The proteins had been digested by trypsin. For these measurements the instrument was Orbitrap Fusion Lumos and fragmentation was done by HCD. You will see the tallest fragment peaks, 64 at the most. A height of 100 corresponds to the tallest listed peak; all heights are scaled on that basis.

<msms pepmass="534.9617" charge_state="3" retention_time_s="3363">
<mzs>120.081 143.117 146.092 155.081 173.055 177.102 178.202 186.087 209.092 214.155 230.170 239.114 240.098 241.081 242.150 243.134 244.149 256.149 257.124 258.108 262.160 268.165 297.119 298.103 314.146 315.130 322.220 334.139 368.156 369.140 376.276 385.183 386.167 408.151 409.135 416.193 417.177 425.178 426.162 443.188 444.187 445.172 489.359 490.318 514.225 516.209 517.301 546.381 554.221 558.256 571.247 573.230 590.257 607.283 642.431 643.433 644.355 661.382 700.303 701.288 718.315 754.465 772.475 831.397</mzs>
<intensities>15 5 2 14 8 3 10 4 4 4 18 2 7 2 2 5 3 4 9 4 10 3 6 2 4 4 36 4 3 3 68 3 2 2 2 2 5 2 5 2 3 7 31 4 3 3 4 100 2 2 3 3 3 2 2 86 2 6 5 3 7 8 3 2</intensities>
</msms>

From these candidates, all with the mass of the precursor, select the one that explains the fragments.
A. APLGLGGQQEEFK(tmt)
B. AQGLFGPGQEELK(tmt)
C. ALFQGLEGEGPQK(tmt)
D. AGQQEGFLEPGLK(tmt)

D, peptide AGQQEGFLEPGLK(tmt). Matched b and y ions stand at 1 for A, 3 for B, 1 for C and 12 for D.

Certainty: 0.99
Fragment annotation: 120.081 is Imm-F; 155.081 is internal PG; 186.087 is internal GQ; 230.170 is intact tag; 239.114 is b3-H2O; 240.098 is b3-NH3; 243.134 is internal LE; 257.124 is b3; 258.108 is internal QE; 268.165 is internal PGL; 297.119 is internal QEG-H2O; 314.146 is internal GQQ; 315.130 is internal QEG; 322.220 is y4^2; 334.139 is internal EGF; 368.156 is b4-NH3; 376.276 is y1; 385.183 is b4; 386.167 is internal QQE; 443.188 is internal GQQE; 489.359 is y2; 514.225 is b5; 546.381 is y3; 554.221 is b6-NH3; 571.247 is b6; 643.433 is y4; 700.303 is b7-H2O; 701.288 is b7-NH3; 718.315 is b7; 754.465 is y5-H2O; 772.475 is y5; 831.397 is b8